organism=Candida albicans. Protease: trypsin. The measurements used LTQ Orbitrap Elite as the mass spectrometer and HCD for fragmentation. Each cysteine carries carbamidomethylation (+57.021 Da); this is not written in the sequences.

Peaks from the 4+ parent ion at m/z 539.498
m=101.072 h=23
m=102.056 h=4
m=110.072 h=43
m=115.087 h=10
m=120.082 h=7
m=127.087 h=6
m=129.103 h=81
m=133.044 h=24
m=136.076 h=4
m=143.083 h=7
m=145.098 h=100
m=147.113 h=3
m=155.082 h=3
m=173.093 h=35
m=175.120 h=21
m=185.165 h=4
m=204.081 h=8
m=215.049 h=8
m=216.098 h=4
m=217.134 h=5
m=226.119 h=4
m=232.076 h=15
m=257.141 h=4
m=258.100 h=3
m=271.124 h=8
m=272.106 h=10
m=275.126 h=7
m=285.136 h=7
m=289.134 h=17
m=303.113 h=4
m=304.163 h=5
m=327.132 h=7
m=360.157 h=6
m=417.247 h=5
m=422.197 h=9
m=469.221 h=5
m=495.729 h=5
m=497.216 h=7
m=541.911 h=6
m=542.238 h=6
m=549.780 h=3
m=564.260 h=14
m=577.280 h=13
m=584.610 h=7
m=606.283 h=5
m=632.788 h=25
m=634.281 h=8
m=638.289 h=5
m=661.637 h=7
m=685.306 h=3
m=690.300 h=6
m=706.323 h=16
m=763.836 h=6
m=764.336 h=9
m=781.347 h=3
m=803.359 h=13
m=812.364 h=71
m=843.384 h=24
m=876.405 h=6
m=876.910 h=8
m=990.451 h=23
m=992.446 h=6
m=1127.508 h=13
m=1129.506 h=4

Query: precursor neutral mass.
2153.963 Da, which is the difference m/z − 1.00728 multiplied by 4.

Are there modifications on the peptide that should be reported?
None to report.

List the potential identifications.
TAACKPFDHHFHECIER, probability 99%

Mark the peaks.
Imm-E 102.056
Imm-H 110.072
int AA-CO 115.087
Imm-F 120.082
Imm-C(cam) 133.044
int AA 143.083
a2 145.098
b2-H2O 155.082
b2 173.093
y1 175.120
int AC-CO 204.081
b3-H2O 226.119
int AC 232.076
int HF-CO 257.141
int HH 275.126
int HF 285.136
int CK 289.134
int AAC 303.113
y2 304.163
int PFD 360.157
y3 417.247
y6²⁺ 422.197
y7²⁺ 495.729
int PFDH 497.216
y12³⁺ 541.911
y8²⁺ 564.260
y4 577.280
y13³⁺ 584.610
y9²⁺ 632.788
int PFDHH 634.281
y15³⁺ 661.637
y16³⁺ 685.306
y10²⁺ 690.300
y5 706.323
y11²⁺ 763.836
y11²⁺ isotope 764.336
b13-NH3²⁺ 781.347
y12-H2O²⁺ 803.359
y12²⁺ 812.364
y6 843.384
y13²⁺ 876.405
y13²⁺ isotope 876.910
y7 990.451
y8 1127.508

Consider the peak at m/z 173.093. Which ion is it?
The peak at m/z 173.093 is the ion b2, which here means the first 2 residues (TA), charge 1+.

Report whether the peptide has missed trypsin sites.
No, none.